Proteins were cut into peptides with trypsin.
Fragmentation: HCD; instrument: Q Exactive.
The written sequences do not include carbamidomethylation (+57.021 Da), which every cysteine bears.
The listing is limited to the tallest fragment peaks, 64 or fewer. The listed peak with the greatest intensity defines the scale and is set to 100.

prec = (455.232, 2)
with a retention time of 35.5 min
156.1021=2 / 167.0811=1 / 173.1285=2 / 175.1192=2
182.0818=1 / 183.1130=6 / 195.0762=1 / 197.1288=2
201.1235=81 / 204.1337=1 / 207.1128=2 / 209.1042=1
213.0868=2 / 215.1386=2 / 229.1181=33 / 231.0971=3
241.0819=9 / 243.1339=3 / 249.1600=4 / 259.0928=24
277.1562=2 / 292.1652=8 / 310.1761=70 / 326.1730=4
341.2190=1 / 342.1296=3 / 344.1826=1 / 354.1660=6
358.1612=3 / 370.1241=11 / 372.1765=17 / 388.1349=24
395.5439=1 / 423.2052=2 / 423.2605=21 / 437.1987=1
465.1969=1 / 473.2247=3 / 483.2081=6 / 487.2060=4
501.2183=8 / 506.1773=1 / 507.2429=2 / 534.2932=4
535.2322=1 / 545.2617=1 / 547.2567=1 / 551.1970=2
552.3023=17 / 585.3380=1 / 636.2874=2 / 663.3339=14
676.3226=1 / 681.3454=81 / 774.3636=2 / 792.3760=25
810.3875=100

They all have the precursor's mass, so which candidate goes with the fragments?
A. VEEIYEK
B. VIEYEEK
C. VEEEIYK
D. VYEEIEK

Option C. The b and y ions that match come to 5 for A, 1 for B, 8 for C and 1 for D.

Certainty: confident
Labelled peaks: 201.1235 (a2) | 215.1386 (EI-CO internal) | 229.1181 (b2) | 231.0971 (EE-CO internal) | 241.0819 (EE-H2O internal) | 243.1339 (EI internal) | 249.1600 (IY-CO internal) | 259.0928 (EE internal) | 277.1562 (IY internal) | 292.1652 (y2-H2O) | 310.1761 (y2) | 354.1660 (EEI-H2O internal) | 358.1612 (b3) | 370.1241 (EEE-H2O internal) | 372.1765 (EEI internal) | 388.1349 (EEE internal) | 423.2605 (y3) | 487.2060 (b4) | 501.2183 (EEEI internal) | 534.2932 (y4-H2O) | 552.3023 (y4) | 663.3339 (y5-H2O) | 681.3454 (y5) | 792.3760 (y6-H2O) | 810.3875 (y6)